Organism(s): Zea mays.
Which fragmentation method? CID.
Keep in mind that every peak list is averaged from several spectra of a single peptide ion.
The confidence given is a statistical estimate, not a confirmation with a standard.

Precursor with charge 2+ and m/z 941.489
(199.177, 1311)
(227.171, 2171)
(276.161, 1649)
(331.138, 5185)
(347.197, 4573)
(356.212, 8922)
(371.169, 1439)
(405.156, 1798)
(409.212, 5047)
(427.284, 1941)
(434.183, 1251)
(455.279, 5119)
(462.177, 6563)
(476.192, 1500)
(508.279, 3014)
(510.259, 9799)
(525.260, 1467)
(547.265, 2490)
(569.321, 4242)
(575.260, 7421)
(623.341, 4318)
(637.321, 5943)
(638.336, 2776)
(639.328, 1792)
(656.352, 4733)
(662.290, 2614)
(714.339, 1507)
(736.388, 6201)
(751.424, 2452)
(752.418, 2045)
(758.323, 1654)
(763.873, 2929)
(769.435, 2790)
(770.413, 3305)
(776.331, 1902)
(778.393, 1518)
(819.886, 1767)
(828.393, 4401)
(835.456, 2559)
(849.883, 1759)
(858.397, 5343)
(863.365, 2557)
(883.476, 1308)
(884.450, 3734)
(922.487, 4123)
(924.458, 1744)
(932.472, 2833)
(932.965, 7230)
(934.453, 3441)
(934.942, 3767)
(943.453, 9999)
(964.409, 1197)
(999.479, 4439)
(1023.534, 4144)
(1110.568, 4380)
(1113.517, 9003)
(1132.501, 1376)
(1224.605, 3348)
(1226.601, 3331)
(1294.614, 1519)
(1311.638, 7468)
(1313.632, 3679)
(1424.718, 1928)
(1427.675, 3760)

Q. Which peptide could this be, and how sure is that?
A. LIEVNSLNDNFIYATR
Match probability: 0.99

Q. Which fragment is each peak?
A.
510.259 y4+
1113.517 y9+
356.212 b3+
932.965 precursor-NH3++
455.279 b4+
656.352 b6+
347.197 y3+
999.479 y8+
828.393 y14++
623.341 y5+
569.321 b5+
1427.675 y12+
884.450 y7+
1313.632 y11+
1226.601 y10+
770.413 y6+
763.873 y13++
932.472 precursor-H2O++
769.435 b7+
638.336 b6-H2O+
751.424 b7-H2O+
227.171 b2+
752.418 b7-H2O+ 13C
427.284 a4+
639.328 b6-NH3+
819.886 y14-NH3++
276.161 y2+
714.339 y12++
199.177 a2+
883.476 b8+

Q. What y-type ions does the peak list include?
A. y2, y3, y4, y5, y6, y7, y8, y9, y10, y11, y12, y13 and y14.

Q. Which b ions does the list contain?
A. b2, b3, b4, b5, b6, b7 and b8.

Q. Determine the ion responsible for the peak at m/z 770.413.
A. At m/z 770.413 the ion is y6+, which denotes the last 6 residues (FIYATR), charge 1+.